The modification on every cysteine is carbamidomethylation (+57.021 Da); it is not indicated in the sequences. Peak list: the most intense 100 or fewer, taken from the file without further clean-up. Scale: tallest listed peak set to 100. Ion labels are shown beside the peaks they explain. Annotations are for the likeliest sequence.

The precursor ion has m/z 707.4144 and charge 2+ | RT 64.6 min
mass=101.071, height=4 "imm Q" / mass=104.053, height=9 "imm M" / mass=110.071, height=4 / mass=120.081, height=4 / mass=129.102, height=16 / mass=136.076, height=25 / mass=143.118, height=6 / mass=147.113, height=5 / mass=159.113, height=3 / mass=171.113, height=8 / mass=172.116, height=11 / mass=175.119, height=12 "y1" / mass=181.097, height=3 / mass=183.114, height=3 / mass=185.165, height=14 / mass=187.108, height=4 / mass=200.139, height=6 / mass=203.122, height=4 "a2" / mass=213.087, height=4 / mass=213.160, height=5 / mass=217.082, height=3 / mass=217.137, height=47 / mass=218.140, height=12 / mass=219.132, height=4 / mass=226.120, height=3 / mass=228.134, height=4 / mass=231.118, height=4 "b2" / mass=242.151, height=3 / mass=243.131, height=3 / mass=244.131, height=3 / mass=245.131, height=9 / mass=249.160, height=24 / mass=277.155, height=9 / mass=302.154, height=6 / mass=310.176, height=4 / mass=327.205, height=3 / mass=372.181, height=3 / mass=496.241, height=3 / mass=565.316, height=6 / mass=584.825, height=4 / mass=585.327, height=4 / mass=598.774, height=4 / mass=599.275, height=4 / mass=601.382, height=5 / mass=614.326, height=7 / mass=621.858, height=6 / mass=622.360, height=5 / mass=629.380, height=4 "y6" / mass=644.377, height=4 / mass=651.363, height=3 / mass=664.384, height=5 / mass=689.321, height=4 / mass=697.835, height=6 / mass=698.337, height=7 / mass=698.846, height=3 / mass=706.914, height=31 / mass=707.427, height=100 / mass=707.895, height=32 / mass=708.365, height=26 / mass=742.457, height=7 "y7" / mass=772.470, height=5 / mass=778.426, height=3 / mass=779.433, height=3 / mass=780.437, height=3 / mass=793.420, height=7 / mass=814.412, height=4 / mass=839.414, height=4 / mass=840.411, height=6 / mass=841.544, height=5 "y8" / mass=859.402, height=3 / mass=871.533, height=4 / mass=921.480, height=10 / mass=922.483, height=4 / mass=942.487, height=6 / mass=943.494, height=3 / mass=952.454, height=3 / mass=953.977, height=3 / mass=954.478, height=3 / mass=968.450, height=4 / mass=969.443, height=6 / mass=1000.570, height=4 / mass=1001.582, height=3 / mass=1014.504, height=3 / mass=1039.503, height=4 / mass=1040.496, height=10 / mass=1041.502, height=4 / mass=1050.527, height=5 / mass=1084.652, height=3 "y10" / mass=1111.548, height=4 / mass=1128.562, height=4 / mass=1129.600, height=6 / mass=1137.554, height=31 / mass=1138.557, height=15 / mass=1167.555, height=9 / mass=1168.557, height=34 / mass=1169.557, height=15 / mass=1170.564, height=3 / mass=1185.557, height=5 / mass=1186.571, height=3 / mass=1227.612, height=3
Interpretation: MVVDKVILAAQAR (confidence 90%)
Modified residues: none
Theoretical neutral mass: 1412.8174 Da
Share of listed intensity explained: 6%
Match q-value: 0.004
Precursor neutral mass: 1412.814 Da
Residues the ladder does not order: M1-V2, D4-K5, L8-A12
Another precursor seems to contribute: MIGAAETELADYK (2+), giving y1 147.113, b2 245.131, b3 302.154, y2 310.176, y4 496.241, y7 839.414, y9 1039.503, y11 1167.555

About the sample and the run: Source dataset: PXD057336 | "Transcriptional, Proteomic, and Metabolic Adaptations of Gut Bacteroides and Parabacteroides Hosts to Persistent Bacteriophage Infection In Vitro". Proteins were cut into peptides with trypsin. Spectra were recorded on Orbitrap Exploris 480 using HCD fragmentation.